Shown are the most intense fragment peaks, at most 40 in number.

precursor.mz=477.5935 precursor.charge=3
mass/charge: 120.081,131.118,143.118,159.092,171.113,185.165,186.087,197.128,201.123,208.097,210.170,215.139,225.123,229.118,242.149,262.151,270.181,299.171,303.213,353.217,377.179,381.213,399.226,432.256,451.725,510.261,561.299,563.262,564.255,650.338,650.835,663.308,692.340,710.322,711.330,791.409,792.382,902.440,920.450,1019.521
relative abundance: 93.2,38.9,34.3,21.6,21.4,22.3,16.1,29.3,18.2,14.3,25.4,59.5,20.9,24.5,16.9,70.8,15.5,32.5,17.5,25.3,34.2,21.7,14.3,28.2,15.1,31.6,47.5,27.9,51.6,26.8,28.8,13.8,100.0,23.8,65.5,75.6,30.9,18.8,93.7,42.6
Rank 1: IQGLVEVMEERK [99%]
PTMs: none; Share of listed intensity explained: 53%; Bonds covered: 9 of 11; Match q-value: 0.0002; Precursor neutral mass: 1429.759 Da; Order taken from the database: I1-Q2, R11-K12
Peaks accounted for:
mz,ion
303.213,y2 +RK
432.256,y3 +E
561.299,y4 +E
692.340,y5 +M
791.409,y6 +V
920.450,y7 +E
1019.521,y8 +V
510.261,y8++
242.149,b2 +IQ
299.171,b3 +G
902.440,y7-H2O
451.725,y7-H2O++
650.338,y11-H2O++
650.835,y11-NH3++
225.123,b2-NH3
143.118,GL-CO internal
171.113,GL internal
186.087,QG internal
201.123,VE-CO internal
229.118,VE internal
270.181,GLV internal
399.226,GLVE internal

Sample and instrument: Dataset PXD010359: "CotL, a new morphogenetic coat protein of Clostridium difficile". The biological source of the sample is Clostridioides difficile 630. Sample conditions: strain: 630; material: spores; extract: total spore proteins, urea 8 M. Digest: trypsin. These are HCD spectra acquired on Q Exactive HF.